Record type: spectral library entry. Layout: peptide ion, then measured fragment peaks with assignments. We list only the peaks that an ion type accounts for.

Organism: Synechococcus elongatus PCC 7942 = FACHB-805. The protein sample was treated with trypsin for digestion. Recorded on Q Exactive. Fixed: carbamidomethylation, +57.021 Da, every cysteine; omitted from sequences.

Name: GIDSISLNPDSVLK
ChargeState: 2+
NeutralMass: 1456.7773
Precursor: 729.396
mz_array: [129.102,130.086,143.118,147.113,169.097,171.113,173.128,175.071,183.113,187.108,201.123,203.066,212.102,213.087,228.134,229.118,260.196,270.144,282.108,286.139,288.155,300.119,315.166,355.161,359.264,373.171,399.187,414.160,446.297,512.271,658.376,755.391,772.418,885.504,972.536,1085.610,1172.640,1287.679]
intensity_array: [117,66,1000,118,41,546,161,53,55,67,139,192,58,94,67,47,101,73,71,220,46,108,62,277,50,170,125,43,196,53,440,44,195,100,459,45,41,64]
assignment: ["y1-H2O+","y1-NH3+","a2+","y1+","internal-SV-H2O","b2+","internal-SI-CO","internal-DS-CO","internal-SI-H2O","internal-SV","internal-SI","internal-DS","internal-NP","internal-PD","internal-LN","internal-ID","y2+","internal-SIS-H2O","internal-PDS-H2O","b3+","internal-SIS","internal-PDS","internal-SLN","b4-H2O+","y3+","b4+","internal-PDSV","internal-NPDS","y4+","internal-PDSVL","y6+","y7-NH3+","y7+","y8+","y9+","y10+","y11+","y12+"]
Match probability: 99%

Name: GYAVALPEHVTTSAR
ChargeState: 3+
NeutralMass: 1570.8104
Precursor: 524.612
mz_array: [102.055,110.072,112.087,136.076,143.118,157.134,158.092,159.076,171.113,175.119,185.128,193.097,199.108,209.140,221.092,227.102,237.135,242.150,267.108,292.129,333.188,364.161,386.209,434.236,450.730,463.228,490.249,499.256,535.283,555.798,634.351,771.410,900.452,997.505,1110.580]
intensity_array: [28,265,36,931,441,128,50,33,486,202,50,1000,50,57,510,90,74,242,38,239,28,107,258,41,42,36,32,309,276,82,244,177,68,350,29]
assignment: ["E immonium","H immonium","R-NH3 immonium","Y immonium","internal-AV-CO","internal-AL-CO","y1-NH3+","internal-SA","internal-AV","y1+","internal-AL","a2+","internal-PE-CO","internal-HV-CO","b2+","internal-PE","internal-HV","internal-AVA","internal-EH","b3+","y3+","internal-PEH","y7++","y4+","y8++","internal-PEHV","y9-H2O++","y9++","y5+","y10++","y6+","y7+","y8+","y9+","y10+"]
Match probability: 99%